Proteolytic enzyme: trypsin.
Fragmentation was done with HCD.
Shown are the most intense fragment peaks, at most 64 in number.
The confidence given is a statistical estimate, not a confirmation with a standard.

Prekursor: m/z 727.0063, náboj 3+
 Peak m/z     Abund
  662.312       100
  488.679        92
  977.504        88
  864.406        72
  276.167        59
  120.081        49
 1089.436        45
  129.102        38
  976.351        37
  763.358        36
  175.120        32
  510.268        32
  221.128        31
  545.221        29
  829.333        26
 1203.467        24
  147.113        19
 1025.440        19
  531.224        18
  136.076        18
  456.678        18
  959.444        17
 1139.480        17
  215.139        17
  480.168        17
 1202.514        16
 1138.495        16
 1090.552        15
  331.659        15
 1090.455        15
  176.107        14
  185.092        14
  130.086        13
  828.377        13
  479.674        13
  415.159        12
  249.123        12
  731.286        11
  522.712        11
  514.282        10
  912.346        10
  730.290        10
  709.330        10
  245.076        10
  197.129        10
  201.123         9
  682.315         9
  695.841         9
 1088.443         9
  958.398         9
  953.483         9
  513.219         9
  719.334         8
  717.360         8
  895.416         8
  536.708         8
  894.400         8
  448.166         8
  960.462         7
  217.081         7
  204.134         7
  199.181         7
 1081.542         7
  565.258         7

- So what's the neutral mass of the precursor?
  The m/z less the proton mass (1.00728), all multiplied by 3, is 2177.997 Da.

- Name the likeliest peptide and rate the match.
  AEHM(ox)ETNM(ox)LILTTPSSDTR
How sure: 99%

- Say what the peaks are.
  175.120 y1
276.167 y2
565.258 y5
662.312 y6
331.659 y6^2
763.358 y7
864.406 y8
415.159 b7^2
976.351 b8
488.679 b8^2
1089.436 b9
545.221 b9^2
1202.514 b10
960.462 y9-NH3
479.674 b8-H2O^2
480.168 b8-NH3^2
1025.440 b9-CH4SO
536.708 b9-NH3^2
185.092 int PS
197.129 int LT-H2O
215.139 int LT
217.081 int DT

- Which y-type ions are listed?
  y1, y2, y5, y6, y7 and y8.

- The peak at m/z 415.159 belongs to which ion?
  The ion at m/z 415.159 is b7^2, corresponding to the first 7 residues (AEHMETN), charge 2+.